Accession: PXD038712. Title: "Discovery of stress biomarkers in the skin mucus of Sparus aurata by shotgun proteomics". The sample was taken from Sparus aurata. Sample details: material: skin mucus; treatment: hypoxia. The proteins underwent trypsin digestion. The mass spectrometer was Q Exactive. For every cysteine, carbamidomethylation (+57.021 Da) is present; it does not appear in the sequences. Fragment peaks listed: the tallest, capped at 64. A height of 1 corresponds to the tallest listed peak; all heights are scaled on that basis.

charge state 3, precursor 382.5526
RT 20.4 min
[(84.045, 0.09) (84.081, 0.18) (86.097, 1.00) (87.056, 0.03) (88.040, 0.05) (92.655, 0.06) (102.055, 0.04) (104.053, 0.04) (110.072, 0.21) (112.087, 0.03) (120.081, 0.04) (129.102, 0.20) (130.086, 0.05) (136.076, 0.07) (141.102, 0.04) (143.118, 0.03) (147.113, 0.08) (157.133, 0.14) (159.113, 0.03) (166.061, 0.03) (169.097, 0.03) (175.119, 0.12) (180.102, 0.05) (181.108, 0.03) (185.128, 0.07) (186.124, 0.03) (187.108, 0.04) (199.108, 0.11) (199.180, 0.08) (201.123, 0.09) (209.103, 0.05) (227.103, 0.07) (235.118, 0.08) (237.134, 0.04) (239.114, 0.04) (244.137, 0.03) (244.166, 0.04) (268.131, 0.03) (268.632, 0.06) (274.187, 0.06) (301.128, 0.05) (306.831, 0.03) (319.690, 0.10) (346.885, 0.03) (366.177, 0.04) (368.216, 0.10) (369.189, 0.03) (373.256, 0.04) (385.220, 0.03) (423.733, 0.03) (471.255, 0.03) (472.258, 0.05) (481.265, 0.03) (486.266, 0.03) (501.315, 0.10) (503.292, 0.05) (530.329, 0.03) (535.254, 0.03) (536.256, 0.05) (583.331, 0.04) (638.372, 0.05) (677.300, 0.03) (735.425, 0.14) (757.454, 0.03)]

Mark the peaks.
m/z 175.12: y(1)
m/z 274.19: y(2)
m/z 373.26: y(3)
m/z 501.32: y(4)
m/z 638.37: y(5)
m/z 319.69: y(5)++
m/z 735.43: y(6)
m/z 368.22: y(6)++
m/z 481.27: y(8)++
m/z 185.13: b(2)
m/z 486.27: b(9)++
m/z 423.73: y(7)-H2O++
m/z 472.26: y(8)-H2O++
m/z 157.13: a(2)
m/z 141.10: AP-CO internal
m/z 169.10: AP internal
m/z 199.11: PE-CO internal
m/z 227.10: PE internal
m/z 235.12: PH internal
m/z 84.05: imm E-H2O
m/z 86.10: imm L/I
m/z 102.06: imm E
m/z 110.07: imm H
m/z 112.09: imm R-NH3

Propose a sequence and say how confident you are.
{"IAPEPHQVVR": "99%"}

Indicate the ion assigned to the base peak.
Identity of m/z 86.097: imm L/I - the immonium ion of leucine or isoleucine.

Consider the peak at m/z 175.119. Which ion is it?
m/z: 175.119 | Ion: y(1) | Description: the last residue (R), charge 1+

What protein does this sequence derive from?
Programmed cell death 2 (PDCD2, A0A671U1L4), residues 263 to 272.

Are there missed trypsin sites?
None.